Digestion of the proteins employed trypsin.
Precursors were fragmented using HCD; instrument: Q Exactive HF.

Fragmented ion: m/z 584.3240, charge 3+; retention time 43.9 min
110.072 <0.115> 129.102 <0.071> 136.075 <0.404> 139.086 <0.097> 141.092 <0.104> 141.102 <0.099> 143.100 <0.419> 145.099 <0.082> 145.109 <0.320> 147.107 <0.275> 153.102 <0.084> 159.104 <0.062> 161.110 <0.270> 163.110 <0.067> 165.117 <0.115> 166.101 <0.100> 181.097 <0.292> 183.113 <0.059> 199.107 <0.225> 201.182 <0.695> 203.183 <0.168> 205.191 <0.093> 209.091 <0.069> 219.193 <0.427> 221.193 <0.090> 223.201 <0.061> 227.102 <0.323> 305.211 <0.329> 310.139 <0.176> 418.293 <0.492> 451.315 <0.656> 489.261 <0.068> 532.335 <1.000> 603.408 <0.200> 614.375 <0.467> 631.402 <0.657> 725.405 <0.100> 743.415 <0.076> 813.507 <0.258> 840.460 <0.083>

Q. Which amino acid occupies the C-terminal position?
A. Residue: lysine (K).

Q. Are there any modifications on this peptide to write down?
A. Yes. Modification entry: an iTRAQ 8-plex tag on the N-terminus, phosphorylation on T5 and an iTRAQ 8-plex tag on K9.

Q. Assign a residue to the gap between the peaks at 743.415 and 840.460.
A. gap=97.045; residue=proline (P); residue mass=97.053

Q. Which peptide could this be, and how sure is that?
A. (itraq8)-INVVT(ph)PEYK(itraq8)
Probability: 99%

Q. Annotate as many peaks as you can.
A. 532.335 b(2); 631.402 b(3); 451.315 y(1); 418.293 b(1); 614.375 y(2); 136.075 Imm-Y; 305.211 intact tag; 227.102 int PE; 813.507 b(5)-H3PO4; 199.107 int PE-CO; 603.408 a(3); 725.405 y(3)-H2O; 840.460 y(4); 743.415 y(3); 209.091 int PE-H2O

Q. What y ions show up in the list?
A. y1, y2, y3 and y4.

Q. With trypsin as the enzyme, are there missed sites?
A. Zero missed sites.

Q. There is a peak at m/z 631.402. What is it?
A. The peak at m/z 631.402 is the ion b(3), which here means the first 3 residues (INV), charge 1+.

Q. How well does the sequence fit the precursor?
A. The deviation from the calculated m/z of 584.3249 is -1.5 ppm.